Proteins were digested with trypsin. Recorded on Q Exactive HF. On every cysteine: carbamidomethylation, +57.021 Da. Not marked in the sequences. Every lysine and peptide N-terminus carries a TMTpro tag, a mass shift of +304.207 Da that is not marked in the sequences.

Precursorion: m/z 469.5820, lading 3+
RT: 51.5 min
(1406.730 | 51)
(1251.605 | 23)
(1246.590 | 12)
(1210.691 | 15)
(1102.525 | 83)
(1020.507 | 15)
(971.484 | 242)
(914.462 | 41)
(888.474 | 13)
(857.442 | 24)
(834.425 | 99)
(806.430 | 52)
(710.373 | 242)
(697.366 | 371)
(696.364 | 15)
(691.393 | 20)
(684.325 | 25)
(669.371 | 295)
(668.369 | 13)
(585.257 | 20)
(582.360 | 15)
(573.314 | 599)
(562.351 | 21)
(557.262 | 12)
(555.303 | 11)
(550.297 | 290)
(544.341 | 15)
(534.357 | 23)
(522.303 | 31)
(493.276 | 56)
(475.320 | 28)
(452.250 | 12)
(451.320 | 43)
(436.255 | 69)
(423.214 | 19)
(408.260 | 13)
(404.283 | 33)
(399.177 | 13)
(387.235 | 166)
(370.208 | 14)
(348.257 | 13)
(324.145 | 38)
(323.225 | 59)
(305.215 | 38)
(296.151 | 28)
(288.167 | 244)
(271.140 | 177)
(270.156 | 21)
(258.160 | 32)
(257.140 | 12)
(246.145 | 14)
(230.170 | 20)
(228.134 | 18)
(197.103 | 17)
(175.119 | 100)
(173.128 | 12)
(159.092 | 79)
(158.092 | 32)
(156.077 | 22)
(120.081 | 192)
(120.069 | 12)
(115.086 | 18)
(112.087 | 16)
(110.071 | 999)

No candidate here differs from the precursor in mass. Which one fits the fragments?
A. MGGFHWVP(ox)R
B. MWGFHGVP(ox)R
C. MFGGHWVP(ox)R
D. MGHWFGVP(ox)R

A
How many b and y ions match? 14 for A, 6 for B, 10 for C and 8 for D.

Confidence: probable
Assigned peaks: 175.119 is y1 +R, 288.167 is y2 +P(ox), 387.235 is y3 +V, 573.314 is y4 +W, 710.373 is y5 +H, 857.442 is y6 +F, 914.462 is y7 +G, 971.484 is y8 +G, 436.255 is b1 +M, 493.276 is b2 +G, 550.297 is b3 +G, 697.366 is b4 +F, 834.425 is b5 +H, 1020.507 is b6 +W, 158.092 is y1-NH3, 270.156 is y2-H2O, 271.140 is y2-NH3, 370.208 is y3-NH3, 555.303 is y4-H2O, 408.260 is a1, 522.303 is a3, 669.371 is a4, 806.430 is a5, 1406.730 is p, 296.151 is HW-CO internal, 324.145 is HW internal, 399.177 is GGFH internal, 423.214 is HWV internal, 110.071 is immonium H, 112.087 is immonium R-NH3, 120.081 is immonium F, 159.092 is immonium W, 305.215 is intact tag